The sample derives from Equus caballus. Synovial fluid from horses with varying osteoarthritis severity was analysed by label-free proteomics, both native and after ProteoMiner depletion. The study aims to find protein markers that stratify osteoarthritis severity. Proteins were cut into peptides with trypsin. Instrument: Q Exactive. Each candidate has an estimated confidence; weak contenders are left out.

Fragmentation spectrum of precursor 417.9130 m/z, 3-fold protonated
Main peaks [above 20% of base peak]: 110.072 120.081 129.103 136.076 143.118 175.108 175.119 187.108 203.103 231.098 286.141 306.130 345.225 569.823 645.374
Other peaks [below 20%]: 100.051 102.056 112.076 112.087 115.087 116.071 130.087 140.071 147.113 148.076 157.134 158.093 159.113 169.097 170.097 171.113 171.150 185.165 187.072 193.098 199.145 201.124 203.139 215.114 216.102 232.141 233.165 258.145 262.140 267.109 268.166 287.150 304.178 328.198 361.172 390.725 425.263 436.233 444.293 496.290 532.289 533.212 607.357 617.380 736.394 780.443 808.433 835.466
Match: LFRVEYVIGR (confidence 0.99)
Mods: none; Monoisotopic mass: 1250.7135 Da; Precursor mass error: +2.9 ppm; Intensity explained: 41%; Bonds covered: 9 of 9; Source protein: Coagulation factor XIII A chain (F13A1, F6UZI2); Organism: Equus caballus; Measured neutral mass: 1250.717 Da; Termini: one end was not made by the enzyme; Order not shown by the fragments: none
Labelled peaks: 102.06 immonium E; 112.09 immonium R-NH3; 120.08 immonium F; 136.08 immonium Y; 158.09 y1-NH3; 175.12 y1; 215.11 y2-NH3; 232.14 y2; 233.17 a2; 304.18 y5++; 328.20 y3-NH3; 345.23 y3; 444.29 y4; 496.29 y8++; 532.29 int. FRVE; 569.82 y9++; 607.36 y5; 617.38 a5; 645.37 b5; 736.39 y6; 780.44 a6; 808.43 b6; 835.47 y7